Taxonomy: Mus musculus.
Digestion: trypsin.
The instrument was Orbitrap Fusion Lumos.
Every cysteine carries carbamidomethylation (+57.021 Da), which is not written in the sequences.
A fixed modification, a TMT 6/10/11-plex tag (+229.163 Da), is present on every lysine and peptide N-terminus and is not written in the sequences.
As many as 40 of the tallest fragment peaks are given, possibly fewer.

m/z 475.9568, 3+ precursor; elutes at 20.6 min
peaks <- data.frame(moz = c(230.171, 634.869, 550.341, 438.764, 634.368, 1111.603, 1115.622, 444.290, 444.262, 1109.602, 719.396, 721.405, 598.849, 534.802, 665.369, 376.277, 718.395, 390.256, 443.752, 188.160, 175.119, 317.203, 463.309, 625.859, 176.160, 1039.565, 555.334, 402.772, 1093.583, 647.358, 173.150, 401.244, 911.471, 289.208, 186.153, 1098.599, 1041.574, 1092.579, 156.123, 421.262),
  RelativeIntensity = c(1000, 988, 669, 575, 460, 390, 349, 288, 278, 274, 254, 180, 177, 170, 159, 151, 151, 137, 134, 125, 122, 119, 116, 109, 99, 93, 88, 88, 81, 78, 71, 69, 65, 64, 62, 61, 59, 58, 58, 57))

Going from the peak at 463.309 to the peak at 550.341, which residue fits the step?
The observed gap, 87.032, agrees with the residue mass of serine (S), 87.032.

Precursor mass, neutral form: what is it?
1424.849 Da, obtained as 3 × (m/z − 1.00728).

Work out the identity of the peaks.
376.277 (y1) | 463.309 (y2) | 550.341 (y3) | 665.369 (y4) | 555.334 (y6++) | 317.203 (b1) | 438.764 (b4++) | 647.358 (y4-H2O) | 289.208 (a1) | 230.171 (whole tag)

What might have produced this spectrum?
SSKDSSK
P(correct): 99%

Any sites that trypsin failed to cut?
Uncut after K3; total 1.

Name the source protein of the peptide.
Protein AF-9 (Mllt3, A2AM29), residues 228 to 234 (shared; other genes: 1).

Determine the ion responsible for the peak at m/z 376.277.
The ion y1 gives the peak at m/z 376.277; it corresponds to the last residue (K), charge 1+.